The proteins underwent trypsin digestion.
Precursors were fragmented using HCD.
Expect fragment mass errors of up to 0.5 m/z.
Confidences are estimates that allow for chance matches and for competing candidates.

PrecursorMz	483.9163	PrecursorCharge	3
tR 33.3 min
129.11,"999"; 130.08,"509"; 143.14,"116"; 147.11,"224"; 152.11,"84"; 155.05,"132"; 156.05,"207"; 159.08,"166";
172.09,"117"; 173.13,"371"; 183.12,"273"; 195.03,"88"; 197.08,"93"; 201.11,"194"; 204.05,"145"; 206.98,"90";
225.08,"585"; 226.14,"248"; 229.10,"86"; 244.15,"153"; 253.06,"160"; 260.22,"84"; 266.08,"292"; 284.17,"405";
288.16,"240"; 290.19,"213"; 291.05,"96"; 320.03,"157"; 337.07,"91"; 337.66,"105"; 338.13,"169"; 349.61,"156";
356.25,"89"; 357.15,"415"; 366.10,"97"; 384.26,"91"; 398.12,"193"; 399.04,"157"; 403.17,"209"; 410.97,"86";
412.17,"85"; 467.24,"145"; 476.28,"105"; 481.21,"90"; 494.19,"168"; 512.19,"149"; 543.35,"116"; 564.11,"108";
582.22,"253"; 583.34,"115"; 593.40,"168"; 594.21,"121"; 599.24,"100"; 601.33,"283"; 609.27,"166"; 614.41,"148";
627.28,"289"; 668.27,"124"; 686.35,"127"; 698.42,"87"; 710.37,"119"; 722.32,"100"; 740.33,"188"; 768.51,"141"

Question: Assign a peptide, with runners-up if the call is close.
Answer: HSLEDKLDLDHK
Estimated probability: 0.99

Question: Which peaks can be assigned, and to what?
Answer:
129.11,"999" y1-H2O; 130.08,"509" ?; 143.14,"116" ?; 147.11,"224" y1; 152.11,"84" ?; 155.05,"132" ?; 156.05,"207" ?; 159.08,"166" ?;
172.09,"117" ?; 173.13,"371" ?; 183.12,"273" ?; 195.03,"88" ?; 197.08,"93" a2; 201.11,"194" ?; 204.05,"145" ?; 206.98,"90" ?;
225.08,"585" b2; 226.14,"248" ?; 229.10,"86" ?; 244.15,"153" ?; 253.06,"160" ?; 260.22,"84" ?; 266.08,"292" ?; 284.17,"405" y2;
288.16,"240" ?; 290.19,"213" ?; 291.05,"96" ?; 320.03,"157" ?; 337.07,"91" ?; 337.66,"105" ?; 338.13,"169" b3; 349.61,"156" ?;
356.25,"89" ?; 357.15,"415" ?; 366.10,"97" ?; 384.26,"91" ?; 398.12,"193" ?; 399.04,"157" ?; 403.17,"209" ?; 410.97,"86" ?;
412.17,"85" ?; 467.24,"145" b4; 476.28,"105" ?; 481.21,"90" ?; 494.19,"168" ?; 512.19,"149" y4; 543.35,"116" ?; 564.11,"108" ?;
582.22,"253" b5; 583.34,"115" b5+i; 593.40,"168" ?; 594.21,"121" ?; 599.24,"100" ?; 601.33,"283" ?; 609.27,"166" y5-H2O; 614.41,"148" ?;
627.28,"289" y5; 668.27,"124" ?; 686.35,"127" ?; 698.42,"87" ?; 710.37,"119" b6; 722.32,"100" ?; 740.33,"188" y6; 768.51,"141" ?

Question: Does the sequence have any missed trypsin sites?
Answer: n = 1; after K6.

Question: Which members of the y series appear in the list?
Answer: y1, y2, y4, y5 and y6.

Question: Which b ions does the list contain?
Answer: b2, b3, b4, b5 and b6.